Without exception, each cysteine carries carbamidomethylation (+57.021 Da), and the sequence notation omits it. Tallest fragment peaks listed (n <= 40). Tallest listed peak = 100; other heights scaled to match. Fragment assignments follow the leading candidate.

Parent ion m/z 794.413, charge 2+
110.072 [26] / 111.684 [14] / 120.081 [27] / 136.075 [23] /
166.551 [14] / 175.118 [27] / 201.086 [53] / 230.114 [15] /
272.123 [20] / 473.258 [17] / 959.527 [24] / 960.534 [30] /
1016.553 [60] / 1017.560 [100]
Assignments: y1 +R (175.118) | b2 +AE (201.086) | b3 +A (272.123) | immonium F (120.081)
Suggested sequence: AEAADLGGASPLVNFR, probability 50%; else AEAADLGGPSPLVSFR selected as M+1, probability 40%
The fragments do not clearly separate these candidates.
Observed mass: 1586.811 Da

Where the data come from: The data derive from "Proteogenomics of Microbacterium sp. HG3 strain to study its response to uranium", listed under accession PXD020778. This one is from Microbacterium sp. The sample: strain: HG3. The enzyme used for digestion was trypsin. Mass spectrometer used: Q Exactive HF.